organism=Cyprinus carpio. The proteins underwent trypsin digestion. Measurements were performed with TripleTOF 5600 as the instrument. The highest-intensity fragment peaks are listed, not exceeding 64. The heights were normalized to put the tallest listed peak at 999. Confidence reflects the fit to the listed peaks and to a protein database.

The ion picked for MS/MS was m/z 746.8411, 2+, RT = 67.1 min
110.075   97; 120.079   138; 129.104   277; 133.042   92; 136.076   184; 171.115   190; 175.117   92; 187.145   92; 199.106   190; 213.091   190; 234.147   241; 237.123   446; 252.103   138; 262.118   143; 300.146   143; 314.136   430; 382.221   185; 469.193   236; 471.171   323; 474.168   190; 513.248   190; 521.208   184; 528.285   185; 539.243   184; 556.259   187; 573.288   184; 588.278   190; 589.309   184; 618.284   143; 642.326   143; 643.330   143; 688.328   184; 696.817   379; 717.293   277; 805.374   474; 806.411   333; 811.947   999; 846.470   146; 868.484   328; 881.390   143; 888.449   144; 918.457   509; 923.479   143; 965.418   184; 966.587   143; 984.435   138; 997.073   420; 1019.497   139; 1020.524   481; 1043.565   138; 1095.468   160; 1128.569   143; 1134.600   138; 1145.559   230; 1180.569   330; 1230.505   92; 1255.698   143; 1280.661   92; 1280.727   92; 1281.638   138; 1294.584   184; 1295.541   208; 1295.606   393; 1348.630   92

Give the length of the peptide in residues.
It has 12 residues.

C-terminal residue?
Lysine (K).

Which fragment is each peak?
234.15 (y2 +SK); 528.29 (y4 +FF); 642.33 (y5 +N); 1294.58 (y10); 199.11 (b2 +TP); 314.14 (b3 +D); 474.17 (b4 +C[Carbamidomethyl]); 965.42 (b8); 129.10 (y1-H2O); 1095.47 (b9-NH3); 171.12 (a2); 120.08 (imm(F)); 136.08 (imm(Y))

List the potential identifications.
  TPDC[Carbamidomethyl]TLYNFFSK - high

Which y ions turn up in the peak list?
y2, y4, y5 and y10.

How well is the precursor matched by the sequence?
Referenced to the computed m/z of 746.8425, the error is -1.9 ppm.

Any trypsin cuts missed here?
No missed cleavages.

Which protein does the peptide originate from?
Serotransferrin (A0A8C1RPE3), residues 463 to 474; number of other genes with the same peptide: 9.